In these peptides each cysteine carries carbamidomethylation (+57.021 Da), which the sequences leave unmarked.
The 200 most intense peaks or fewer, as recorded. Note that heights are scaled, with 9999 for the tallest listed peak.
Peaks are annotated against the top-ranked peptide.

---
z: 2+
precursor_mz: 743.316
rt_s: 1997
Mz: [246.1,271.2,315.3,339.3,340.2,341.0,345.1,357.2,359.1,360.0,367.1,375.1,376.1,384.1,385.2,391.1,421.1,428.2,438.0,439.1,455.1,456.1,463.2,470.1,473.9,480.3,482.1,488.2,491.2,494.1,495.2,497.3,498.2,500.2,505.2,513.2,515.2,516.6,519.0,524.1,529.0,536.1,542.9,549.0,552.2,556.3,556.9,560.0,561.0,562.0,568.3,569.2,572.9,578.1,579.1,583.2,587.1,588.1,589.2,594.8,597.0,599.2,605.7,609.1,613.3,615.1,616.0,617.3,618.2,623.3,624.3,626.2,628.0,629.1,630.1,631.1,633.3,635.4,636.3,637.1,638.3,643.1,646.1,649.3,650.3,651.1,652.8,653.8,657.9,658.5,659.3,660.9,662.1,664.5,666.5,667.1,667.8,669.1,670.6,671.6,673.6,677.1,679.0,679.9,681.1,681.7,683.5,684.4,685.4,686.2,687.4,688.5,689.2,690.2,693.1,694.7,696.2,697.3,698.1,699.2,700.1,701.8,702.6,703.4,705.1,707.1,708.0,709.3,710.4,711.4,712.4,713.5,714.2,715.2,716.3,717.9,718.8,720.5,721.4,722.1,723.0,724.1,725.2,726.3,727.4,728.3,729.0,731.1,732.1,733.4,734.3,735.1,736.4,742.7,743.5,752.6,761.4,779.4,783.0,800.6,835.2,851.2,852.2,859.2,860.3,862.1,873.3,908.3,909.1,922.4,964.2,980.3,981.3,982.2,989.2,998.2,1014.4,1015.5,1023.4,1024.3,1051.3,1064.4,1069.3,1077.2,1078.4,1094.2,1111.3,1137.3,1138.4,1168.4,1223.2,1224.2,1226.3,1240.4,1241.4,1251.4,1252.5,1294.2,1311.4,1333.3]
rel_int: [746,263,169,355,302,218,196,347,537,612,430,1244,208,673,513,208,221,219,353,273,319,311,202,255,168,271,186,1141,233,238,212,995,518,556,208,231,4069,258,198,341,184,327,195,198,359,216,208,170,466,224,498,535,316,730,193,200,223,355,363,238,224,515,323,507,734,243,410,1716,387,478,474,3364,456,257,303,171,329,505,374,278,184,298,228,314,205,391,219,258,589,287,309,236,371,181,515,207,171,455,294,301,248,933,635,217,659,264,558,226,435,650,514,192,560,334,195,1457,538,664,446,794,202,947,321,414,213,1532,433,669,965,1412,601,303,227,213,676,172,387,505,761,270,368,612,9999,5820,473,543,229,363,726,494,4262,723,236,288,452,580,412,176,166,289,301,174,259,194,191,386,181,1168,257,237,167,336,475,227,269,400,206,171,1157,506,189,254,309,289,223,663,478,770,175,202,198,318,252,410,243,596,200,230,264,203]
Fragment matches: none
Call: not identified

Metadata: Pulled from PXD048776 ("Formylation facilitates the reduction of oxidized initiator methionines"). Sample species: Escherichia coli. Sample details: method: C18 nanoLC, Orbitrap Fusion Lumos, positive mode, DDA CID. The sample was digested using trypsin. The experiment used CID for fragmentation. The fragment scans are low resolution (about ±0.5 m/z).